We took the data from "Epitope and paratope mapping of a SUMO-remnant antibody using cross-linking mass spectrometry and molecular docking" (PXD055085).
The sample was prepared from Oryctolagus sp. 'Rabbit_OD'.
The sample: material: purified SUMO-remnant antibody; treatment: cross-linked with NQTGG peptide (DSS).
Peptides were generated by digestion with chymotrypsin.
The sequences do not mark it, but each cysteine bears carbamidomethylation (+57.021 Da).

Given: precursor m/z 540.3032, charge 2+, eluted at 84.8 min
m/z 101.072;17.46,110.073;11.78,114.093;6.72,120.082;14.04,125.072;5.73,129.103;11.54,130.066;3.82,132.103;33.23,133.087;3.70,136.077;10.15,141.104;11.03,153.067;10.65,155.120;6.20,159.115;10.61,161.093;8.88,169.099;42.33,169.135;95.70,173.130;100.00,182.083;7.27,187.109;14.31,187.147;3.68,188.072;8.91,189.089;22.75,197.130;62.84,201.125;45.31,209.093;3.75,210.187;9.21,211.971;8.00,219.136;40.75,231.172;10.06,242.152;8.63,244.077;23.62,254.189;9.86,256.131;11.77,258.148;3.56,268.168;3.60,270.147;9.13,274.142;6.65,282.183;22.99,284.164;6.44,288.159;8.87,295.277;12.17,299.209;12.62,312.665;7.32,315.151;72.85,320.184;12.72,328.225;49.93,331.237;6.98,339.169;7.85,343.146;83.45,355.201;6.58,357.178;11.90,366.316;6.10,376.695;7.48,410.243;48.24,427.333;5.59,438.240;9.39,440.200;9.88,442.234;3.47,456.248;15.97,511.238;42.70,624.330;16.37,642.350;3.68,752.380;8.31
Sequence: [+26.0157]-CGVPAIQPVL
Chance of being right: 0.90
Other candidates: none close
Modified residues: an acetaldehyde adduct on the N-terminus
Calculated monoisotopic mass: 1078.5845 Da
Error: +6.8 ppm
Explained intensity: 36%
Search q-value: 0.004
Identified fragments: {"101.072": "immonium Q", "114.093": "y1-H2O", "132.103": "y1", "231.172": "y2", "244.077": "b2", "268.168": "internal VPA", "282.183": "internal PAI", "315.151": "a3", "328.225": "y3", "343.146": "b3", "410.243": "internal PAIQ", "440.200": "b4", "511.238": "b5", "752.380": "b7"}